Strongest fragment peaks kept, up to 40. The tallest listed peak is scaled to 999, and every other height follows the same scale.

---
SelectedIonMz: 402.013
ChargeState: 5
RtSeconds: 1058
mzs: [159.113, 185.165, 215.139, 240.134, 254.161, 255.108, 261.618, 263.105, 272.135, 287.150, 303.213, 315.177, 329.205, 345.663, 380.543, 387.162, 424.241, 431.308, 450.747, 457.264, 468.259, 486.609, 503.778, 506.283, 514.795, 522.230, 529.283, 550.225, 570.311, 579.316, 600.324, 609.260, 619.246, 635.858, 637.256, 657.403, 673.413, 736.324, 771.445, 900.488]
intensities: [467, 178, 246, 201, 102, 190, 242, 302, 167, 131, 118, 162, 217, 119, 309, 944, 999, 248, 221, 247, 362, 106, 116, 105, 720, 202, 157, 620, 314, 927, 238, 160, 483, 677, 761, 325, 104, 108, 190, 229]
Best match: DRDYSVLEKENPEKRK
Match confidence: confident
Alternative assignments: nothing close
Modified residues: none
Share of listed intensity explained: 72%
Cleavages seen: 12 of 15
Organism: Homo sapiens
Residues whose order the peaks leave open: D1-R2, P12-E13, R15-K16
Assignments: y2 at 303.21, y3 at 431.31, y5 at 657.40, y5 2+ at 329.21, y6 at 771.45, y7 at 900.49, y7 2+ at 450.75, y8 2+ at 514.80, y9 2+ at 579.32, y10 2+ at 635.86, y10 3+ at 424.24, y11 3+ at 457.26, b2 at 272.14, b3 at 387.16, b4 at 550.23, b5 at 637.26, b6 at 736.32, y8-NH3 2+ at 506.28, y9-H2O 2+ at 570.31, b2-NH3 at 255.11, b5-H2O at 619.25, a4 at 522.23, a5 at 609.26

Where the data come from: Sample organism: Homo sapiens. The sample: strain: HEK293T; material: cells. The protein sample was treated with trypsin for digestion. Fragmentation used: HCD.